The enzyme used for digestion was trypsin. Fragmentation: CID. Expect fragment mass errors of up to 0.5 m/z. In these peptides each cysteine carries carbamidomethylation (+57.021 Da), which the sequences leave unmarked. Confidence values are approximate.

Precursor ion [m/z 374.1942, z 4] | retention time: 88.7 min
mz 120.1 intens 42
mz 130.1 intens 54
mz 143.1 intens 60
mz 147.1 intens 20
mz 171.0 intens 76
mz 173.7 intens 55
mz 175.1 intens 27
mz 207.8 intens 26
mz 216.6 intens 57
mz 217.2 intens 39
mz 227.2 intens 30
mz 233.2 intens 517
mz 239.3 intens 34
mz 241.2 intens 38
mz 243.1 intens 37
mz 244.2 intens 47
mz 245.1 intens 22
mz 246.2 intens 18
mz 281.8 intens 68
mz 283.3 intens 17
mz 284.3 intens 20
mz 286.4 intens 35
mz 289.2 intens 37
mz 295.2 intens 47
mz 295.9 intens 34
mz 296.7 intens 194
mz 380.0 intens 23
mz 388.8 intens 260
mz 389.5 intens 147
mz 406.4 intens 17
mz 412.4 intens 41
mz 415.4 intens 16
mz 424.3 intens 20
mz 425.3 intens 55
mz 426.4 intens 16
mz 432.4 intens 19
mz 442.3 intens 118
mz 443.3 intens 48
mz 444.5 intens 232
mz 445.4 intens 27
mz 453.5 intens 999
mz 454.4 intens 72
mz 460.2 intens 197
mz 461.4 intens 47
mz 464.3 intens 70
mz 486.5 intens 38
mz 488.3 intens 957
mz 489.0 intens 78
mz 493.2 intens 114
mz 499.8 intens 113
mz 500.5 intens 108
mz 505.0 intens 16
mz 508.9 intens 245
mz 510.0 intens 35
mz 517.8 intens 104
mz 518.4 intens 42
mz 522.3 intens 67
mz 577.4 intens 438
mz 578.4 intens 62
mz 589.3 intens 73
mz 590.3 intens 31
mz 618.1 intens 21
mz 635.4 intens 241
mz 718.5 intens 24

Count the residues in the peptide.
It has 12 residues.

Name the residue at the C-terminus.
R, arginine.

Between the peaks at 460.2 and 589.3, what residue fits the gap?
Here the gap is 129.1, a match for glutamate (E) with its residue mass of 129.0.

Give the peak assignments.
175.1 (y(1)), 425.3 (y(3)), 388.8 (y(6)^2+), 453.5 (y(7)^2+), 517.8 (y(8)^2+), 460.2 (b(4)), 589.3 (b(5)), 444.5 (y(7)-H2O^2+), 296.7 (y(7)-H2O^3+), 508.9 (y(8)-H2O^2+), 442.3 (b(4)-H2O), 426.4 (y(3) iso1), 461.4 (b(4) iso1), 590.3 (b(5) iso1)

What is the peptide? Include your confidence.
QMSLEELTHLHR 99%